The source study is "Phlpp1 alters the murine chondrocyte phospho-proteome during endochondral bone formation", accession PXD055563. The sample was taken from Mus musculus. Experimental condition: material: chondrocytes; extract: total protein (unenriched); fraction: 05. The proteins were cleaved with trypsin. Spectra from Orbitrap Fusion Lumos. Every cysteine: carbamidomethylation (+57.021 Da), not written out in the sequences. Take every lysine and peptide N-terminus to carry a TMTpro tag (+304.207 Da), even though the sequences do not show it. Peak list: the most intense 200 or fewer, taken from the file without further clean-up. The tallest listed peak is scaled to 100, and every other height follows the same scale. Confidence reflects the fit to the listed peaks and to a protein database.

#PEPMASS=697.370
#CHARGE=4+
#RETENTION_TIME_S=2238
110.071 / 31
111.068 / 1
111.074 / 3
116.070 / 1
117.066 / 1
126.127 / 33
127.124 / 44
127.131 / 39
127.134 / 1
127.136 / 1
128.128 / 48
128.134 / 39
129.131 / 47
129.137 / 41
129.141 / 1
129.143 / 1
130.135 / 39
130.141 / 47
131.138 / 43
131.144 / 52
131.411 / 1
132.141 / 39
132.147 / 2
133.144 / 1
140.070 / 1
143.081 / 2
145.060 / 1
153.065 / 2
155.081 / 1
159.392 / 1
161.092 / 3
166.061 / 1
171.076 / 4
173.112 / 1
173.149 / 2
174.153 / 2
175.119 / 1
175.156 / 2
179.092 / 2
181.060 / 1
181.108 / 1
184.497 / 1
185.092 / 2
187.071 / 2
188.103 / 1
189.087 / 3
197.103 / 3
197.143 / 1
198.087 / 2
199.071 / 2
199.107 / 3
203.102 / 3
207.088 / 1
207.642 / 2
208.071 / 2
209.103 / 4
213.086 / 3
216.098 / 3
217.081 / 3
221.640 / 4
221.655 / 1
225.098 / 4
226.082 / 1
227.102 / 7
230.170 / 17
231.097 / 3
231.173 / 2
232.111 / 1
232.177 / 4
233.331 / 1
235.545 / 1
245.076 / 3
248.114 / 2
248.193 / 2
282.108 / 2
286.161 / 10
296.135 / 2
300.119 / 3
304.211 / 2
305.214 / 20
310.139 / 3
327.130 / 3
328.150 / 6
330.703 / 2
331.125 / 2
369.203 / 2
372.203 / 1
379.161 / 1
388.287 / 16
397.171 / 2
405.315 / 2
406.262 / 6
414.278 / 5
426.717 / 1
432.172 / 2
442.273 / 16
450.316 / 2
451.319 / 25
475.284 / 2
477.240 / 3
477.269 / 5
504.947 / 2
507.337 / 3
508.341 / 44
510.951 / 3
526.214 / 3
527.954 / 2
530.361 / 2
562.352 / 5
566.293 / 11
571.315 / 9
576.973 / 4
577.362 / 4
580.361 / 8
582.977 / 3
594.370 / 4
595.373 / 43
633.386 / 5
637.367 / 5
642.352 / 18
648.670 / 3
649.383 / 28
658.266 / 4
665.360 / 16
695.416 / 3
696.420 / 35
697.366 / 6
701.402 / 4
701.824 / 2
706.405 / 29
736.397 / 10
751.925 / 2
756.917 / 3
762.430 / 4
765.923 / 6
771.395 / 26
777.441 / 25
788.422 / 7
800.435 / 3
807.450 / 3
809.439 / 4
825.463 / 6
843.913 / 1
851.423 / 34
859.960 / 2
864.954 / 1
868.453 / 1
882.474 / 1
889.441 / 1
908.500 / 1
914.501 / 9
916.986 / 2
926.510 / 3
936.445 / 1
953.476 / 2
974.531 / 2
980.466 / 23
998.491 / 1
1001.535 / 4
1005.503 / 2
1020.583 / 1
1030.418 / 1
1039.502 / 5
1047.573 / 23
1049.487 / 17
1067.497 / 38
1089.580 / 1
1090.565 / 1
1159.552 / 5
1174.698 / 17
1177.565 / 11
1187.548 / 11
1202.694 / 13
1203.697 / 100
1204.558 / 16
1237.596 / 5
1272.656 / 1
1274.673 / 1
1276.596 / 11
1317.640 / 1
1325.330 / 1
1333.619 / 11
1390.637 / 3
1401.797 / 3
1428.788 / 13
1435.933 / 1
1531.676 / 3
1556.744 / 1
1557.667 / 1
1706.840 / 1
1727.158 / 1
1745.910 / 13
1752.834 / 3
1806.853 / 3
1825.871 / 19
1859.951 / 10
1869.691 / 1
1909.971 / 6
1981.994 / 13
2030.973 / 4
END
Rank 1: HEAEKPETSENTETSGK [0.99]
Chemical formula: C99[13C]21H195N25[15N]6O43
Calculated mass: 2785.4552 Da
Backbone bonds with an ion: 14 of 16
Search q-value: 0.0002
Protein's organism: Mus musculus
Measured neutral mass: 2785.451 Da
Fragment ions: y1 at 451.319; y2 at 508.341; y3 at 595.373; y5 at 825.463; y6 at 926.510; b1 at 442.273; b1^2 at 221.640; b2 at 571.315; b2^2 at 286.161; b3 at 642.352; b4 at 771.395; b5 at 1203.697; b7^3 at 477.269; b8^2 at 765.923; b8^3 at 510.951; b9^2 at 809.439; b10^3 at 582.977; y3-H2O at 577.362; y5-H2O at 807.450; y6-H2O at 908.500; b8-H2O^2 at 756.917; b9-H2O^2 at 800.435; b10-H2O^2 at 864.954; a1 at 414.278; parent^4 at 697.366; int(PET-H2O) at 310.139; int(PET) at 328.150; int(SEN) at 331.125; int(TSEN) at 432.172; int(AEK) at 633.386; int(PETSEN) at 658.266; int(EAEK) at 762.430; H immonium at 110.071; whole tag at 305.214; tag reporter at 126.127; tag reporter at 127.124; tag reporter at 127.131; tag reporter at 127.134; tag reporter at 127.136; tag reporter at 128.128; tag reporter at 128.134; tag reporter at 129.131; tag reporter at 129.137; tag reporter at 129.141; tag reporter at 129.143; tag reporter at 130.135; tag reporter at 130.141; tag reporter at 131.138; tag reporter at 131.144; tag reporter at 132.141; tag reporter at 132.147; tag reporter at 133.144; H immonium 13C at 111.074